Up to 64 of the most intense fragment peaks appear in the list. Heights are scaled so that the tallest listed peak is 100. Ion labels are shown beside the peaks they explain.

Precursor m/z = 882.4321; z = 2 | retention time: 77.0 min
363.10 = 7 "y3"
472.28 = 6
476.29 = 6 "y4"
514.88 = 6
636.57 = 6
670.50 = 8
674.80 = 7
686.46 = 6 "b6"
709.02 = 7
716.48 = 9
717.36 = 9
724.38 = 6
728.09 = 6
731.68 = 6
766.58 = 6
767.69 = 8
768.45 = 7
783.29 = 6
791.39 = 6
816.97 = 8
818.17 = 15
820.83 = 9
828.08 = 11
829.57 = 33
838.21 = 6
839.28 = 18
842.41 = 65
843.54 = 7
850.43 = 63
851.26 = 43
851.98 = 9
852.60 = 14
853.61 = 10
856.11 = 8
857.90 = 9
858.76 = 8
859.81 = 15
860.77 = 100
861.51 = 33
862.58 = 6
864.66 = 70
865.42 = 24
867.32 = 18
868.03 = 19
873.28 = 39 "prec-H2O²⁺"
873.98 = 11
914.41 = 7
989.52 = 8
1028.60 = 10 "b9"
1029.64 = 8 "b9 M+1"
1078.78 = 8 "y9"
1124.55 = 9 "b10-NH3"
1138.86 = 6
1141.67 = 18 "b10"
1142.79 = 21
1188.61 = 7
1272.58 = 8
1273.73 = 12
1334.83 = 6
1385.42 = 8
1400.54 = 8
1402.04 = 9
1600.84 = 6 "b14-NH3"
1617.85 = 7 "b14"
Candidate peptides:
1) (carb)-ANAEQESRVLM(ox)LSEK (confidence 30%)
Measured neutral mass: 1762.850 Da

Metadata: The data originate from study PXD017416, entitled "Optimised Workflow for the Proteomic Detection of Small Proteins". This one is from Bacillus subtilis subsp. subtilis str. 168. The digestion used trypsin. Peptides were fragmented with CID. MS2 resolution: low (0.5 m/z tolerance).